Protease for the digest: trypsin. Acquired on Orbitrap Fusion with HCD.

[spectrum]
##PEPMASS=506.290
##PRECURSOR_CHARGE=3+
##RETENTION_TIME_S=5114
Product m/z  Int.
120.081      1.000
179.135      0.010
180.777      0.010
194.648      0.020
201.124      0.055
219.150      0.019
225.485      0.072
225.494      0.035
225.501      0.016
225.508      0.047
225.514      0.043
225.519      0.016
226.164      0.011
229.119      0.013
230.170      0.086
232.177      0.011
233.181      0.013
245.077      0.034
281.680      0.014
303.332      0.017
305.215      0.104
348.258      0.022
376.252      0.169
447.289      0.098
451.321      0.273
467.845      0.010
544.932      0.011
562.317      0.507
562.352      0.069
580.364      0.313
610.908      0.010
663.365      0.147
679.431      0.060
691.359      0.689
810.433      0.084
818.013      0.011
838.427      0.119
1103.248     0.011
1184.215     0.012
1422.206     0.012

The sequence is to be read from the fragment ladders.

The uncharged mass of the precursor at m/z 506.290 (3+) is 1515.848 Da.

y series, reading in from the C-terminus, initial value water plus a proton (19.018):
y1 451.321: +432.303 = K(+304.21)
y2 580.364: +129.043 = E
y3 679.431: +99.067 = V
How far from the last y ion to MH+? 837.42 = unidentified residues

b series (read from the N-terminus; start 1.007, a proton):
b1 376.252: +375.245 = A with the terminal +304.21
b2 447.289: +71.037 = A
b3 562.317: +115.028 = D
b4 691.359: +129.042 = E
b5 838.427: +147.068 = F
MH+ - H2O - last b ion: 660.42 = unidentified residues

(tmtpro)-AADEFVEK(tmtpro), calculated mass 1515.843 Da, is the peptide that was matched.

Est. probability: 0.99
Peak annotations: 451.321: y(1)+ | 226.164: y(1)++ | 580.364: y(2)+ | 679.431: y(3)+ | 376.252: b(1)+ | 447.289: b(2)+ | 562.317: b(3)+ | 691.359: b(4)+ | 838.427: b(5)+ | 562.352: y(2)-H2O+ | 281.680: y(2)-H2O++ | 348.258: a(1)+ | 663.365: a(4)+ | 810.433: a(5)+ | 201.124: int. VE-CO | 229.119: int. VE | 245.077: int. DE | 120.081: imm(F) | 305.215: cleaved tag